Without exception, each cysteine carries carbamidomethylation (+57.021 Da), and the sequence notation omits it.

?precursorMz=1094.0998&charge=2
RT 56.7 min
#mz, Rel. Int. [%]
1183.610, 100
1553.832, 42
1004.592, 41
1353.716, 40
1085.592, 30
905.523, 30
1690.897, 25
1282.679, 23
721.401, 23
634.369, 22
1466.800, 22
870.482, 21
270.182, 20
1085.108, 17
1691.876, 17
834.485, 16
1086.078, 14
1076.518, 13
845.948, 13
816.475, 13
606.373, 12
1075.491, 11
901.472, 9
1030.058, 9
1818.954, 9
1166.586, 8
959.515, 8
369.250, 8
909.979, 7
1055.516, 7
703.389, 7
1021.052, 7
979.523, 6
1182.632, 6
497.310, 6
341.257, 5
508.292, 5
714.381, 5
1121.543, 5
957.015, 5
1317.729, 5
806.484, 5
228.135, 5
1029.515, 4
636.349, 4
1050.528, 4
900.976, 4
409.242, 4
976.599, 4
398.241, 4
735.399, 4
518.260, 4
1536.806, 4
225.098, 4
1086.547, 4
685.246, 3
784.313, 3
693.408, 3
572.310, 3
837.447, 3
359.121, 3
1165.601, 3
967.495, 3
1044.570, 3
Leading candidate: VGIVQHSIAVPTDRPVNEQK - near certain, 99%
Modified residues: none; Precursor mass error: +2.0 ppm; Cleavages seen: 15 of 19; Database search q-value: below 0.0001; Organism: Bombyx mori; Observed mass: 2186.185 Da; Order not shown by the fragments: G2-I3, T12-D13, P15-V16, N17-E18
Fragment assignments: 225.098 internal HS | 228.135 internal VQ | 270.182 b3 | 341.257 a4 | 369.250 b4 | 398.241 internal GIVQ | 497.310 b5 | 518.260 y4 | 606.373 a6 | 634.369 b6 | 693.408 a7 | 703.389 b7-H2O | 714.381 y6 | 721.401 b7 | 816.475 b8-H2O | 834.485 b8 | 845.948 y15^2 | 870.482 y7 | 900.976 y16-H2O^2 | 901.472 y16-NH3^2 | 905.523 b9 | 909.979 y16^2 | 957.015 b18^2 | 959.515 y17^2 | 967.495 y8-H2O | 976.599 a10 | 1004.592 b10 | 1021.052 b19^2 | 1044.570 y19^2 | 1085.592 p-NH3^2 | 1086.547 y9 | 1165.601 y10-H2O | 1166.586 y10-NH3 | 1183.610 y10 | 1282.679 y11 | 1317.729 b13 | 1353.716 y12 | 1466.800 y13 | 1536.806 y14-NH3 | 1553.832 y14 | 1690.897 y15 | 1818.954 y16

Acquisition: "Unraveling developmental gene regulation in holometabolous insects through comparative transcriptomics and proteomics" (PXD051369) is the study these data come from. Sample organism: Bombyx mori. The sample: material: whole animal; time: pupa, day 3 post-pupation; stage: pupa. Proteins were proteolysed with trypsin. The spectra come from Orbitrap Exploris 480, and fragmentation was by HCD.